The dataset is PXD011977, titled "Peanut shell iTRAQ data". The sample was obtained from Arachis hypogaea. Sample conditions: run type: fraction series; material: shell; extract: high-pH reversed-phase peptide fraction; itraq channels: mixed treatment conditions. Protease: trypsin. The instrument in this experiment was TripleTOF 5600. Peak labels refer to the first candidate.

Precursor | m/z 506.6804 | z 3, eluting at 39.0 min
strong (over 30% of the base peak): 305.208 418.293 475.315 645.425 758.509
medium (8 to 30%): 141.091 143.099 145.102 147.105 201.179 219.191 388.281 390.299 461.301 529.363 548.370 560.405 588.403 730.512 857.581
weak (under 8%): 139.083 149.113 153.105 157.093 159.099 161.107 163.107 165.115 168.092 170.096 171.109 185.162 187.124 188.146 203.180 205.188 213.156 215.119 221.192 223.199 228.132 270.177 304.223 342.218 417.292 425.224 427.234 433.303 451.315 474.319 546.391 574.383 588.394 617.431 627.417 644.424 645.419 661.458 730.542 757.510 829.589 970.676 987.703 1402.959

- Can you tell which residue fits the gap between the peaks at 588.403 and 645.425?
  The residue matching the gap of 57.022 is glycine (G), residue mass 57.021.

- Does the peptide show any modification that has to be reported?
  Yes. To be listed: an iTRAQ 8-plex tag on the N-terminus and an iTRAQ 8-plex tag on K8.

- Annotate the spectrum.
  390.299: a1, 418.293: b1, 475.315: b2, 546.391: int. LK(itraq8), 548.370: y2, 560.405: a3, 588.403: b3, 617.431: a4, 627.417: b4-18, 644.424: y3-17, 645.425: b4, 661.458: y3, 730.512: a5, 758.509: b5, 857.581: b6, 970.676: b7, 1402.959: b8

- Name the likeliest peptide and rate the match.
  (itraq8)-IGLGLVLK(itraq8)P
Assignment confidence: 99%

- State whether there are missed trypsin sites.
  None.

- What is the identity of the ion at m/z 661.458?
  The ion observed at m/z 661.458 is y3. It represents the last 3 residues (LKP), charge 1+.

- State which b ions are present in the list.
  b1, b2, b3, b4, b5, b6, b7 and b8.

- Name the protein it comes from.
  Uncharacterized protein (Ahy_A04g017726, A0A444ZQ84), residues 268 to 276.